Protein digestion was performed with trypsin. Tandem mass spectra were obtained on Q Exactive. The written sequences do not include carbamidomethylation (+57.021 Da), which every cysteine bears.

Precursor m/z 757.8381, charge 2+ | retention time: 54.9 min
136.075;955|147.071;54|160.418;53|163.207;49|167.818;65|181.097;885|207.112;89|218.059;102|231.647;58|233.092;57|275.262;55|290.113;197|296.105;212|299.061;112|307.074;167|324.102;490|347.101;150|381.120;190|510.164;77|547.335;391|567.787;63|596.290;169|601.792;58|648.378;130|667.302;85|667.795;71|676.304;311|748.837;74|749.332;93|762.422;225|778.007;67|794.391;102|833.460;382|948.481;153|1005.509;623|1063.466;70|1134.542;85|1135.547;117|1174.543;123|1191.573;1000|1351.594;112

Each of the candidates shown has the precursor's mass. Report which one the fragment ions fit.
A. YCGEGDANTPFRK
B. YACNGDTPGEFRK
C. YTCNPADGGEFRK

A = YCGEGDANTPFRK. Matches among the b and y ions: 15 for A, 2 for B and 2 for C.

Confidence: 0.99
Fragment annotation: imm(Y) (136.075); CG internal (218.059); a2 (296.105); b2 (324.102); CGE internal (347.101); b3 (381.120); b4 (510.164); y4 (547.335); y10(2+) (567.787); y11(2+) (596.290); y5 (648.378); y12-H2O(2+) (667.302); y12-NH3(2+) (667.795); y12(2+) (676.304); prec-H2O(2+) (748.837); prec-NH3(2+) (749.332); y6 (762.422); y7 (833.460); y8 (948.481); y9 (1005.509); y10 (1134.542); y10+i (1135.547); y11-NH3 (1174.543); y11 (1191.573); y12 (1351.594)